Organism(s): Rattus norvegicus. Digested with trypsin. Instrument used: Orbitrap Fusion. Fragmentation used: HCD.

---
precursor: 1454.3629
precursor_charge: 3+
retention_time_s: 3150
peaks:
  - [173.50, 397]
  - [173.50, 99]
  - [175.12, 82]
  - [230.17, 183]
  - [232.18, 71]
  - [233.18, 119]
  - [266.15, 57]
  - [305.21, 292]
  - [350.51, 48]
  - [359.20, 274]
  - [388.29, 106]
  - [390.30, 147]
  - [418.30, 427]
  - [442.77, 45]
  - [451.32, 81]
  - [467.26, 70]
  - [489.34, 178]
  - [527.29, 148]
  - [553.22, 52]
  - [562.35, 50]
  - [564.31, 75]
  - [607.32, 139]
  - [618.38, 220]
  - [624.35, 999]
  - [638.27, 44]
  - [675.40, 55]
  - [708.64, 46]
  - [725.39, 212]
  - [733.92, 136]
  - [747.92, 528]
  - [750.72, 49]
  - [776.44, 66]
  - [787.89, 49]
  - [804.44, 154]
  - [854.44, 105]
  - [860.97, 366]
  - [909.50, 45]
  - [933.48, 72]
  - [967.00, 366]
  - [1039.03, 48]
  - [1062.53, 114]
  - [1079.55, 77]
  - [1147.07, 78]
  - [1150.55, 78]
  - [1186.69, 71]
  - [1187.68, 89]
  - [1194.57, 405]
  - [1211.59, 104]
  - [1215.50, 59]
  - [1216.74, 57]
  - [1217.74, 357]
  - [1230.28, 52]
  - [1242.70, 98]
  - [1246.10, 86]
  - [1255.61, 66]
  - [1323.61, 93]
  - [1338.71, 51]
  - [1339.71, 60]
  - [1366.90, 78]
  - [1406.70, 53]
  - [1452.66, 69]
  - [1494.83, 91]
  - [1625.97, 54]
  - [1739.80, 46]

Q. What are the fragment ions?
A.
y1: 175.12
y3: 359.20
y5: 527.29
y6: 624.35
y7: 725.39
y8: 854.44
y11: 1194.57
y12: 1323.61
y13: 1452.66
y16: 1739.80
b1: 418.30
b2: 489.34
b3: 618.38
b4: 675.40
b5: 804.44
b6: 933.48
b7: 1062.53
b8: 1494.83
b8^2: 747.92
b10^2: 860.97
b11^2: 909.50
b12^2: 967.00
b14^2: 1039.03
b16^2: 1147.07
b17^2: 1211.59
y6-17: 607.32
b18-18^2: 1246.10
a1: 390.30
a5: 776.44
internal PPA: 266.15
internal EK[TMTpro]: 562.35
whole tag: 305.21

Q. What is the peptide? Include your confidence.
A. [TMTpro]-LAEGEEEK[TMTpro]PEPDGSSEESISTVEEPENETPPAPSR (secure)

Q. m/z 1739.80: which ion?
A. Identity of m/z 1739.80: y16 - the last 16 residues (STVEEPENETPPAPSR), charge 1+.